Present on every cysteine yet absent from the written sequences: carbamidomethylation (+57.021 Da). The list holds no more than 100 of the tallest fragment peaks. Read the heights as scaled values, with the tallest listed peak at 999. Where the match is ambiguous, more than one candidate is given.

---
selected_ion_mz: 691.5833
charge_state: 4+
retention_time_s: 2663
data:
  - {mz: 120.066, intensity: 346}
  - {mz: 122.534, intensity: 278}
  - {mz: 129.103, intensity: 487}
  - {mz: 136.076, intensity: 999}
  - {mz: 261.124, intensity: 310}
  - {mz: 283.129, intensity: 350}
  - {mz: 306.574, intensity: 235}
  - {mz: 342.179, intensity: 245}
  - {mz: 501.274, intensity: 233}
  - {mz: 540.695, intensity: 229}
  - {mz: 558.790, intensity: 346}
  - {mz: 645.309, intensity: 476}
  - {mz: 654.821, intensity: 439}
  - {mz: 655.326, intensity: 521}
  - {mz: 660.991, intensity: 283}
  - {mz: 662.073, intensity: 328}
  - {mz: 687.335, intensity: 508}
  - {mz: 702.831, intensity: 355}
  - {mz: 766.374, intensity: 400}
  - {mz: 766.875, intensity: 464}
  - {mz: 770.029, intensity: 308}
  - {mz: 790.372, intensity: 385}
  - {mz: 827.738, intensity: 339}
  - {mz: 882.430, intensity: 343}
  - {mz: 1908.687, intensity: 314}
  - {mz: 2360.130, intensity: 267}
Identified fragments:
mz,ion
120.07,y1
283.13,y2
790.37,b7
558.79,b10²⁺
766.37,b14²⁺
655.33,b18³⁺
827.74,b22³⁺
687.34,precursor-NH3⁴⁺
261.12,internal PY
136.08,immonium Y
766.88,b14²⁺+i
Assignment: DSSREKSPTKGDDKPSFTKPYEYT
Assignment confidence: high
Could also be: none
Modified residues: none
Molecular formula: C120H183N31O44
Theoretical neutral mass: 2762.3035 Da
Precursor mass error: +0.2 ppm
Share of listed intensity explained: 51%
Bond coverage: 6 of 23
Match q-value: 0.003
Taxon: Trichoplusia ni

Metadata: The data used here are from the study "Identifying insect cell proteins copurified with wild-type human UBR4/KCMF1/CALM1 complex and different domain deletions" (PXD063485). organism=Trichoplusia ni. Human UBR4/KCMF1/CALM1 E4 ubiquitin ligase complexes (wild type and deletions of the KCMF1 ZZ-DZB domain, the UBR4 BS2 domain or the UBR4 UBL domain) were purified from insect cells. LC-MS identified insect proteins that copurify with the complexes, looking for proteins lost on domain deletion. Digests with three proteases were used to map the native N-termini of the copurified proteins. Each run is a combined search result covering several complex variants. The sample: strain: High Five cells; material: purified recombinant human UBR4/KCMF1/CALM1 complex with copurified insect proteins; extract: HisTrap affinity and size-exclusion purification. Cleavage enzyme: Asp-N. Which instrument and fragmentation? Orbitrap Exploris 480 and HCD.